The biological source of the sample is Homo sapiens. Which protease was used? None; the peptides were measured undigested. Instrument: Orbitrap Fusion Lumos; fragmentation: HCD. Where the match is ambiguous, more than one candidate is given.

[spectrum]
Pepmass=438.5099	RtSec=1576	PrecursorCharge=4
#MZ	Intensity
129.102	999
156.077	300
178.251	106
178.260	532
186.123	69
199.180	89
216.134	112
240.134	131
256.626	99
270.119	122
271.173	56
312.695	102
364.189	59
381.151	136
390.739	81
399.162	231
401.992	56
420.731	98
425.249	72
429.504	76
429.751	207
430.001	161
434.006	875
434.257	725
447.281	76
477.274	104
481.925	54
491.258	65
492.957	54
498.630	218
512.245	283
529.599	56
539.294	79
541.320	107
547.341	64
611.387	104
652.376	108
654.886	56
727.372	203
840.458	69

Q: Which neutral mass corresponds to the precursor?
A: Mass (neutral) 1750.010 Da, computed as (m/z − 1.00728) × 4.

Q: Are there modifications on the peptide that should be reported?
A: Modifications to report: none.

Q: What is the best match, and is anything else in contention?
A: EKGKNIKIISKIENH
Estimated confidence: firm
Not ruled out: none found

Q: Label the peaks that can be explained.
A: 434.01 precursor-H2O^4, 434.26 precursor-NH3^4, 156.08 y1, 512.25 y4, 399.16 y3, 498.63 y13^3, 727.37 y6, 381.15 y3-H2O, 240.13 b2-H2O, 270.12 y2, 216.13 internal SK, 652.38 b6-H2O, 541.32 y9^2, 477.27 y8^2, 611.39 b11-H2O^2, 256.63 y4^2, 420.73 y7^2, 390.74 b7-H2O^2, 539.29 b5-H2O, 447.28 b8-H2O^2, 425.25 b4-H2O, 186.12 internal KG, 840.46 y7, 547.34 b10-H2O^2, 364.19 y6^2, 654.89 y11^2